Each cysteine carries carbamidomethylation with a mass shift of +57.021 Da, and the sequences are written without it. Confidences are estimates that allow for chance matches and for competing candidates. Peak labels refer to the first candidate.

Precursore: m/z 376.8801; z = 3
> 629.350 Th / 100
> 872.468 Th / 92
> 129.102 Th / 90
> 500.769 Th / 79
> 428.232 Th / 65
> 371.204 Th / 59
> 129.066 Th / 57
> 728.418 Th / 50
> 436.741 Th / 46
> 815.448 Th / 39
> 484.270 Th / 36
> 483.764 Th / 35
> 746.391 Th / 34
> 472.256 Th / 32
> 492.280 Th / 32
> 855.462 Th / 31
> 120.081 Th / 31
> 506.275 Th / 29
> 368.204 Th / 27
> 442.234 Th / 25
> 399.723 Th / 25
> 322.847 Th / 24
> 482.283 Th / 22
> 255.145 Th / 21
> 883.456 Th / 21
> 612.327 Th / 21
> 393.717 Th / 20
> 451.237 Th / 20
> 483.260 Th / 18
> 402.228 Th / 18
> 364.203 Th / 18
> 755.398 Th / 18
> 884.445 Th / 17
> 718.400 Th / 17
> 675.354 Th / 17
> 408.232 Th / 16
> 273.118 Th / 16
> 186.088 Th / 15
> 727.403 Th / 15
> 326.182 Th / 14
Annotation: 120.08 (b3-H2O 2+), 129.07 (int GA), 186.09 (int GAG), 255.15 (y2), 273.12 (int GAGS), 326.18 (y3), 371.20 (p-NH3 3+), 393.72 (b8-NH3 2+), 399.72 (y7-NH3 2+), 402.23 (b8 2+), 408.23 (y7 2+), 428.23 (y8-NH3 2+), 436.74 (y8 2+), 472.26 (y9 2+), 482.28 (y4), 483.26 (b6-NH3), 500.77 (y10 2+), 506.28 (b10 2+), 612.33 (y5-NH3), 629.35 (y5), 728.42 (y6), 815.45 (y7), 872.47 (y8)
Peptide call: KGAGSVFRAHV (99%)
Chemical formula: C50H81N17O13
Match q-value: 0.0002
Organism: Homo sapiens
Neutral mass: 1127.618 Da

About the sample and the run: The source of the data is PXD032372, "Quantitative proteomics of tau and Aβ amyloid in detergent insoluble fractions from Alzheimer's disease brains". This one is from Homo sapiens. The sample: material: frontal cortex; clinical group: Alzheimer's disease. Proteins were cut into peptides with Lys-N. MS/MS on Orbitrap Eclipse, fragmentation by HCD.